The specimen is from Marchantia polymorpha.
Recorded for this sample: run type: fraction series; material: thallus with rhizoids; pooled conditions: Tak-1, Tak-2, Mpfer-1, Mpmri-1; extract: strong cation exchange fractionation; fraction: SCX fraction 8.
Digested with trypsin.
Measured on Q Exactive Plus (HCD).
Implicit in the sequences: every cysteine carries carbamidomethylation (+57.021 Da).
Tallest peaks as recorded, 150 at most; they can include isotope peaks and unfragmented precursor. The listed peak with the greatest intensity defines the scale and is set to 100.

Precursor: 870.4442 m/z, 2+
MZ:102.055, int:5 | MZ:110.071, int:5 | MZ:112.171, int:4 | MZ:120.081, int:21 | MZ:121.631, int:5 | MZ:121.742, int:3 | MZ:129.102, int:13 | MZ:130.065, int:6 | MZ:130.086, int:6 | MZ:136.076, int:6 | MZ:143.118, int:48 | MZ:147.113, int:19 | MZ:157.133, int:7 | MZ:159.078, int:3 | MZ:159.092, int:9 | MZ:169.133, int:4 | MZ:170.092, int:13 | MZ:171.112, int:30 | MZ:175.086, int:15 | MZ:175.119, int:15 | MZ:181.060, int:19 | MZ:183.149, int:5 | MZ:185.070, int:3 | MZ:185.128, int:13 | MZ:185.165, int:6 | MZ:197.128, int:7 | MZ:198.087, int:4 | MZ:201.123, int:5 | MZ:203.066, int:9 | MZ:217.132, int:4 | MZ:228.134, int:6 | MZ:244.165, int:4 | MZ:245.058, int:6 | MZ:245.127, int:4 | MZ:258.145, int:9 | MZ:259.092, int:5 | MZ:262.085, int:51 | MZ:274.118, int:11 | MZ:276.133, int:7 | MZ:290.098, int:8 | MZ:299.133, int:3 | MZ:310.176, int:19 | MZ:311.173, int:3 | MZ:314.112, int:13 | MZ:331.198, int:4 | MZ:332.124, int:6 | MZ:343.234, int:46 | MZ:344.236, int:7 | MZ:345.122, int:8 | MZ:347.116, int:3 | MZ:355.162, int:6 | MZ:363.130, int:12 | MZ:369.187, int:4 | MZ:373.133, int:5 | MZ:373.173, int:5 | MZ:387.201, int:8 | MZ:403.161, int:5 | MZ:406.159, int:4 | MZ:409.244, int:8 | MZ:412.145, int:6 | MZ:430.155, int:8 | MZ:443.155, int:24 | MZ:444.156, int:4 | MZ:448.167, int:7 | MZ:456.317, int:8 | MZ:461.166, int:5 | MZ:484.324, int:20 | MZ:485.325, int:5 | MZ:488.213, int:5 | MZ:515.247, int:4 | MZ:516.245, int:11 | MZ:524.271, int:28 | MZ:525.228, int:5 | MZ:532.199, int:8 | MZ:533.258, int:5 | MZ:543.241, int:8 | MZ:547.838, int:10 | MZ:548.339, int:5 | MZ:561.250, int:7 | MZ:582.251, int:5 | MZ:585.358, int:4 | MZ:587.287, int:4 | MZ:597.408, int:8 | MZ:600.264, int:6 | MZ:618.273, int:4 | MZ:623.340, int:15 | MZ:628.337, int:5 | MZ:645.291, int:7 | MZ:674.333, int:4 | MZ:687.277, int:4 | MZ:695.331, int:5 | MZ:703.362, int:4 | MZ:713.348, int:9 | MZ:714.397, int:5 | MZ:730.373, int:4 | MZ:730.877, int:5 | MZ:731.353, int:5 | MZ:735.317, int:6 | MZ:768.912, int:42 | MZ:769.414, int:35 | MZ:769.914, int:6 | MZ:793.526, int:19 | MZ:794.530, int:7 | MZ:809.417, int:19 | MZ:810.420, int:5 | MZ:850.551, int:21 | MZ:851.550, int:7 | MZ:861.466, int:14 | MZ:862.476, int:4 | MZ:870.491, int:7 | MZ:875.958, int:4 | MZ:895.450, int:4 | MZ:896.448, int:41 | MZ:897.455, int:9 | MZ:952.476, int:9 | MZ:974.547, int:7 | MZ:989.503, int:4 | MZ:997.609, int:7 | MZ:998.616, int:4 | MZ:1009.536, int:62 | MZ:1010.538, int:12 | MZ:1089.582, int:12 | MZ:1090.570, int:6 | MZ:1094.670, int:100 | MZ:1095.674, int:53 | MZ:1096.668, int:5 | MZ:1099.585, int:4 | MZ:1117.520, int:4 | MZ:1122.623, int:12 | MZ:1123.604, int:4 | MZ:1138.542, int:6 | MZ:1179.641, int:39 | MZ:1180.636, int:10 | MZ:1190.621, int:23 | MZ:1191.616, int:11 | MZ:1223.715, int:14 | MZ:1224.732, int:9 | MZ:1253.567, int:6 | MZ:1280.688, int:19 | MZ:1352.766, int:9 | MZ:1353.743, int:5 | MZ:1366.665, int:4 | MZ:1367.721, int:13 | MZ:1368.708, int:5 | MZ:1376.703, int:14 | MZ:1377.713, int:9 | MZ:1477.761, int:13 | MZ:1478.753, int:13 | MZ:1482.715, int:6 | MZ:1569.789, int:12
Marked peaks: 147.113 -> y1 +K, 310.176 -> y2 +Y, 409.244 -> y3 +V, 524.271 -> y4 +D, 623.340 -> y5 +V, 809.417 -> y6 +W, 896.448 -> y7 +S, 1009.536 -> y8 +L, 1122.623 -> y9 +I, 1179.641 -> y10 +G, 1280.688 -> y11 +T, 1367.721 -> y12 +S, 1569.789 -> y14 +SD, 171.112 -> b2 +GI, 258.145 -> b3 +S, 373.173 -> b4 +D, 561.250 -> b6 +ST, 618.273 -> b7 +G, 731.353 -> b8 +I, 129.102 -> y1-18, 130.086 -> y1-17, 355.162 -> b4-18, 543.241 -> b6-18, 600.264 -> b7-18, 713.348 -> b8-18, 143.118 -> a2, 533.258 -> a6, 703.362 -> a8, 290.098 -> internal-SDS, 387.201 -> internal-LSW, 488.213 -> internal-SWVD, 136.076 -> Imm-Y, 159.092 -> Imm-W, 810.420 -> y6 13C, 897.455 -> y7 13C, 1010.538 -> y8 13C, 1180.636 -> y10 13C
Top candidate: GISDSTGILSWVDVYK 99%
PTMs: none | Molecular formula: C79H122N18O26 | Bond coverage: 14 of 15 | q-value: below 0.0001 | Source protein: ER membrane protein complex subunit 1 (AXG93_4094s1010, A0A176VXH6) | Measured neutral mass: 1738.874 Da | Order not fixed by the main ion series: G1-I2
Further peaks fit a co-eluting peptide: NM[+15.9949]TWTDIFEEIPVK [z=2] - 262.085 -> b2, 343.234 -> y3, 363.130 -> b3, 456.317 -> y4, 585.358 -> y5, 861.466 -> y7, 1089.582 -> y9, 1376.703 -> y11, 1477.761 -> y12